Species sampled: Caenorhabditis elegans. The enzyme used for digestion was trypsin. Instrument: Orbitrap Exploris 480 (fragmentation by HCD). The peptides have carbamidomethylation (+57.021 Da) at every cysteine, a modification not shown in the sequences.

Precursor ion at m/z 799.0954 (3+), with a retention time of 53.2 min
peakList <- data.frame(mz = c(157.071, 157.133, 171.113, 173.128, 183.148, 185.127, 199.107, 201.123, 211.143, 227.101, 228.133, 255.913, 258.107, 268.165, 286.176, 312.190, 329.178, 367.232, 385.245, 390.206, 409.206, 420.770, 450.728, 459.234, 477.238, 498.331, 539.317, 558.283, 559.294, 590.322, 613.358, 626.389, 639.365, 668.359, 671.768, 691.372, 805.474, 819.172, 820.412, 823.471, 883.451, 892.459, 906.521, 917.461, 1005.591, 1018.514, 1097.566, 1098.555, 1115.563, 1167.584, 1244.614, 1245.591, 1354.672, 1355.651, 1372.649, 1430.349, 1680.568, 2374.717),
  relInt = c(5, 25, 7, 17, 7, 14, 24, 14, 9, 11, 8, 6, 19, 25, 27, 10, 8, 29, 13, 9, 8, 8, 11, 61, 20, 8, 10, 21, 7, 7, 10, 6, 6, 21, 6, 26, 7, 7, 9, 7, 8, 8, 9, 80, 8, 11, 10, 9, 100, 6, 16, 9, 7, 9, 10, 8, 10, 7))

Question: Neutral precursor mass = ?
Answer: The m/z less the proton mass (1.00728), all multiplied by 3, is 2394.264 Da.

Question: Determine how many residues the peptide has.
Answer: Residues: 22.

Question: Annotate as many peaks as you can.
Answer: 1115.563: y(10)+; 917.461: y(8)+; 459.234: y(8)++; 367.232: b(4)-H2O+; 286.176: b(3)+; 691.372: y(6)+; 157.133: a(2)+; 268.165: b(3)-H2O+; 199.107: PT internal; 558.283: y(10)++; 668.359: PITVQE internal; 477.238: y(4)+; 258.107: QE internal; 173.128: TV-CO internal; 1244.614: y(11)+; 201.123: TV internal; 185.127: b(2)+; 385.245: b(4)+; 227.101: EP internal; 450.728: y(8)-NH3++; 1018.514: y(9)+; 1372.649: y(12)+; 539.317: PITVQ internal; 1097.566: y(10)-H2O+; 613.358: b(6)+; 312.190: PIT internal; 1098.555: y(10)-NH3+; 211.143: PI internal; 906.521: b(9)-H2O+; 820.412: y(7)+; 1355.651: y(12)-NH3+; 390.206: y(3)+; 228.133: VQ internal; 498.331: b(5)+; 883.451: y(16)-NH3++; 1005.591: b(10)-H2O+; 329.178: TVQ internal; 590.322: y(5)+; 171.113: PT-CO internal; 1354.672: y(12)-H2O+; 805.474: b(8)-H2O+; 183.148: PI-CO internal

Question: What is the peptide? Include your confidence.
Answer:
* ALTVLDPITVQEPTPETISTNR (99%)

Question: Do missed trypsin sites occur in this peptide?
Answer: Zero.